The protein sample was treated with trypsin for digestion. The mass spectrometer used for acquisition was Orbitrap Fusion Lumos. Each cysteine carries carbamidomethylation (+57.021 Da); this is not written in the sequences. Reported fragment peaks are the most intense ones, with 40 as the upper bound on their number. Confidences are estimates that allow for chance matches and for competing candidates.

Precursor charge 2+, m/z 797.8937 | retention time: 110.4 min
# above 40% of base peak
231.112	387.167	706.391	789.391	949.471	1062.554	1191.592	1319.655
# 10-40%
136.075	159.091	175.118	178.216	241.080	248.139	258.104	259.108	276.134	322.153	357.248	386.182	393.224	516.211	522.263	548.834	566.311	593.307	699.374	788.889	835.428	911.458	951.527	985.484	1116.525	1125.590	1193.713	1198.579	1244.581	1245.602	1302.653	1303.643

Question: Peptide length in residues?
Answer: 13 residues in total.

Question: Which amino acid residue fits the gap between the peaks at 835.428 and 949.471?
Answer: Taking the difference yields 114.043, in agreement with asparagine (N), residue mass 114.043.

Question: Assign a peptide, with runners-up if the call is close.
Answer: QFQELNELAEFAR
Conf.: 0.99

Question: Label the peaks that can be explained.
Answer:
y1: 175.118
a2: 248.139
b2-NH3: 259.108
b2: 276.134
b3-H2O: 386.182
b3-NH3: 387.167
y3: 393.224
b4-NH3: 516.211
y4: 522.263
y5: 593.307
y6: 706.391
precursor-H2O 2+: 788.889
precursor-NH3 2+: 789.391
y7: 835.428
y8: 949.471
y9: 1062.554
y10: 1191.592
y11: 1319.655
Probable co-eluting peptide: WYQMGAYQPFFR (2+, m/z 797.37): y4 566.311, y8 985.484, y9 1116.525, y10 1244.581